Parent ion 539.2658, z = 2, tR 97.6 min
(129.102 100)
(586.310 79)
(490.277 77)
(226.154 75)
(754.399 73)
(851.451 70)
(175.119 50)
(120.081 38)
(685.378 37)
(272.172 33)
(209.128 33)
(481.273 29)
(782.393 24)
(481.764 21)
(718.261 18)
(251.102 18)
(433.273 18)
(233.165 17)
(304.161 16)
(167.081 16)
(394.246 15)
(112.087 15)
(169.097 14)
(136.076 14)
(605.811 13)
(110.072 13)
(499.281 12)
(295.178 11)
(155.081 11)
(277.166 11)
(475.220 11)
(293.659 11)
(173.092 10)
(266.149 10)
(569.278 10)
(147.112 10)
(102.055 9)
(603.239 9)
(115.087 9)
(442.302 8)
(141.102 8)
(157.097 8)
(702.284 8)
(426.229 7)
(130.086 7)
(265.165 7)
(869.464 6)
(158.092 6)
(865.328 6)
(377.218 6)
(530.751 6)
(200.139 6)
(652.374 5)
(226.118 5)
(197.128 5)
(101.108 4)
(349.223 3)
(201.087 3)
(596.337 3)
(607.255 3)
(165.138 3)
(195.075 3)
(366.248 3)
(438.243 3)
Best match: KPS[Phospho]VPWQR
Probability: 99%
Other candidates: nothing close
Molecular formula: C46H73N14O14P
Error: +0.2 ppm
Explained intensity: 50%
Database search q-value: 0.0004
From protein: RAS protein activator like-3 (RASAL3, Q86YV0)
Residues: 863-870
Precursor neutral mass: 1076.517 Da
Assignments: 175.119 y1 +R, 586.310 y4 +PWQ, 293.659 y4^2+, 685.378 y5 +V, 475.220 y7^2+ +PS[Phospho], 226.154 b2 +KP, 158.092 y1-NH3, 569.278 y4-NH3, 754.399 y6-H3PO4, 851.451 y7-H3PO4, 426.229 y7-H3PO4^2+, 209.128 b2-NH3, 295.178 b3-H3PO4, 394.246 b4-H3PO4, 101.108 a1, 490.277 p-H3PO4^2+, 530.751 p-NH3^2+, 197.128 internal VP, 112.087 imm R-NH3

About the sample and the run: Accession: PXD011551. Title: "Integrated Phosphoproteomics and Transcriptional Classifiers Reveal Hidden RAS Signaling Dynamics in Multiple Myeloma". This sample is of Homo sapiens origin. Cells lysed in guanidine HCl, trypsin digested, desalted on C18, phosphopeptides enriched by Fe3+-IMAC; nanoLC 3.5 h gradient on C18, Q Exactive Plus, data-dependent HCD, label-free. Conditions of this sample: health: multiple myeloma; strain: MM.1S; extract: phosphopeptide enrichment (Fe3+-IMAC). Digestion of the proteins employed trypsin. Fragment spectra were generated by HCD and measured on Q Exactive Plus.